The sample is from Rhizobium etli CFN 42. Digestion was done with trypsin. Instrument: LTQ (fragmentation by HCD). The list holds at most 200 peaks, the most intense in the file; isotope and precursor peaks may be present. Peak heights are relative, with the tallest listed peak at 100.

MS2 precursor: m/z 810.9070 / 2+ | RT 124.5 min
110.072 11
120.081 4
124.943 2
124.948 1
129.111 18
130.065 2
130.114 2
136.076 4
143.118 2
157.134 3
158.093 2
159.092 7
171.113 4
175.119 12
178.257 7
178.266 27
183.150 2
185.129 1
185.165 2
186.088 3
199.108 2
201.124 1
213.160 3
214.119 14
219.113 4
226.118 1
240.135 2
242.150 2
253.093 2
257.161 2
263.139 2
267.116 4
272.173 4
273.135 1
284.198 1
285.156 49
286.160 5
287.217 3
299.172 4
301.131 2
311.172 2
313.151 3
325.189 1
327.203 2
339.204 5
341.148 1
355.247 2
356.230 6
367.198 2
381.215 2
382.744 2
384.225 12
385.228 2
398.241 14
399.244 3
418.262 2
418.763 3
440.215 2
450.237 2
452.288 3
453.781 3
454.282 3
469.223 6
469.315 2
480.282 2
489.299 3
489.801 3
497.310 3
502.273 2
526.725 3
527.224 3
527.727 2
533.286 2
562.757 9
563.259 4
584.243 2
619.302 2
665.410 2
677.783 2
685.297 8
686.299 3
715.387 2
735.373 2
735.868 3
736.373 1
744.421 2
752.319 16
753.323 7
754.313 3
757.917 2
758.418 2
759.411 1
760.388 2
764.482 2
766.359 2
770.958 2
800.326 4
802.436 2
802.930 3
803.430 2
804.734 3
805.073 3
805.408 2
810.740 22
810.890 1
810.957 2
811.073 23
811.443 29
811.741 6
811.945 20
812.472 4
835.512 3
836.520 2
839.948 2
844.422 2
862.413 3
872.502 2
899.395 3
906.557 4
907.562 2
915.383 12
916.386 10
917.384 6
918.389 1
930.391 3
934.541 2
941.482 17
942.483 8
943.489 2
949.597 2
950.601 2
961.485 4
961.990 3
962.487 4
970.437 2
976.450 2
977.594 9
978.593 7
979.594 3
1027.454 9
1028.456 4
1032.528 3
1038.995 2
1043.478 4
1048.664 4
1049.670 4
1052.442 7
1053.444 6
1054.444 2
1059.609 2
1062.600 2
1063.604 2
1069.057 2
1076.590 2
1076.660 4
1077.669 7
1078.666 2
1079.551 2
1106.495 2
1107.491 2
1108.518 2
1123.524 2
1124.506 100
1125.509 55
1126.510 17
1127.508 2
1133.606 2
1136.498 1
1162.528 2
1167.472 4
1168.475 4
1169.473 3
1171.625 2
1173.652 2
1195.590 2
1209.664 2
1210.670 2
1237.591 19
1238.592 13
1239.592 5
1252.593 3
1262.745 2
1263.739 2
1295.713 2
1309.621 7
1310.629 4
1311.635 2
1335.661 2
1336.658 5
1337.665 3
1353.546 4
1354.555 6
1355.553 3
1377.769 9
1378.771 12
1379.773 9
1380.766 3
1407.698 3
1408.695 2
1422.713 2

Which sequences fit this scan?
VNAVLPGAVDTDMYR, secure, 99%

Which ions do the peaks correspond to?
175.119,y1
469.223,y3
685.297,y5
800.326,y6
899.395,y7
970.437,y8
1027.454,y9
1124.506,y10
562.757,y10^2
1237.591,y11
619.302,y11^2
1336.658,y12
1407.698,y13
214.119,b2
285.156,b3
384.225,b4
497.310,b5
158.093,y1-NH3
1106.495,y10-H2O
367.198,b4-NH3
480.282,b5-NH3
257.161,a3
356.230,a4
469.315,a5
143.118,AV-CO internal
171.113,AV internal
185.165,VL-CO internal
186.088,NA internal
213.160,VL internal
226.118,PGA internal
284.198,AVL internal
325.189,PGAV internal
339.204,LPGA internal
398.241,NAVL internal
440.215,PGAVD internal
136.076,imm. Y
286.160,b3 isotope
385.228,b4 isotope
399.244,NAVL internal isotope
563.259,y10^2 isotope
686.299,y5 isotope
1028.456,y9 isotope
1107.491,y10-H2O isotope
1125.509,y10 isotope
1126.510,y10 2nd isotope
1127.508,y10 3rd isotope
1238.592,y11 isotope
1239.592,y11 2nd isotope
1337.665,y12 isotope
1408.695,y13 isotope

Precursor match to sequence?
Error +1.1 ppm vs. calculated m/z 810.9061.

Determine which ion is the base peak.
The ion at m/z 1124.506 is y10, corresponding to the last 10 residues (PGAVDTDMYR), charge 1+.

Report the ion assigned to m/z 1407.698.
The ion y13 accounts for m/z 1407.698: the last 13 residues (AVLPGAVDTDMYR), charge 1+.

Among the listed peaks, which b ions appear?
b2, b3, b4 and b5.